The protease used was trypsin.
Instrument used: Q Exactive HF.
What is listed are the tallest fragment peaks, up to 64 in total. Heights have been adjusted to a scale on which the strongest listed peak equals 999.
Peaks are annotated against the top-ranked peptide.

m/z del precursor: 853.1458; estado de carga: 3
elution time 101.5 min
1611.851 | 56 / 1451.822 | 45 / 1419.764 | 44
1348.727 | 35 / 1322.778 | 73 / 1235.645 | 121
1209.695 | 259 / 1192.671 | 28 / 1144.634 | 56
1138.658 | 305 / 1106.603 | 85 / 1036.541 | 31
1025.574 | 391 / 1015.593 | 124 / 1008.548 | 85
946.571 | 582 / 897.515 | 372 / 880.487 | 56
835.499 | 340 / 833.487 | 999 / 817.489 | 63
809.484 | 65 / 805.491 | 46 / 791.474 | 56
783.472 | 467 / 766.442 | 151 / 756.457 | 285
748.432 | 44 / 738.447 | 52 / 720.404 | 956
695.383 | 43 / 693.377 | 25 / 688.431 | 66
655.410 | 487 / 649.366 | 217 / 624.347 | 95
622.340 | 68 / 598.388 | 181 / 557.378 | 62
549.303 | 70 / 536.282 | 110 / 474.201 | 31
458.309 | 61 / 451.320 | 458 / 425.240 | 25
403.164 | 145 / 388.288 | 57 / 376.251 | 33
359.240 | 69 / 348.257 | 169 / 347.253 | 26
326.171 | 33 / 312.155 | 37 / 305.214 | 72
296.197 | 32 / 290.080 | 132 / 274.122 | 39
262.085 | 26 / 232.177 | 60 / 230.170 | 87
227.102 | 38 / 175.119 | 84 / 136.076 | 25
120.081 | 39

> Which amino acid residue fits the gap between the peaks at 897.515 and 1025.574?
The distance between the peaks is 128.059, which fits the residue mass of glutamine (Q), 128.059.

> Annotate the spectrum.
  175.119 y1
  227.102 internal PE
  262.085 internal C[Carbamidomethyl]E-CO
  274.122 internal C[Carbamidomethyl]I
  290.080 internal C[Carbamidomethyl]E
  305.214 whole tag
  326.171 internal PEV
  348.257 a1
  359.240 y3
  376.251 b1
  403.164 internal IC[Carbamidomethyl]E
  425.240 internal PEVV
  458.309 y4
  474.201 internal C[Carbamidomethyl]ELA
  536.282 b2
  557.378 y5
  649.366 b3
  720.404 b4
  766.442 y7-NH3
  783.472 y7
  805.491 a5
  833.487 b5
  880.487 y8-NH3
  897.515 y8
  946.571 b6
  1008.548 y9-NH3
  1025.574 y9
  1106.603 b7
  1138.658 y10
  1192.671 y11-NH3
  1209.695 y11
  1235.645 b8
  1322.778 y12
  1348.727 b9
  1419.764 b10
  1451.822 y13
  1611.851 y14

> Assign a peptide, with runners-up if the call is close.
[TMTpro]-AC[Carbamidomethyl]IAIIC[Carbamidomethyl]ELALQNPEVVALR
ID confidence: 99%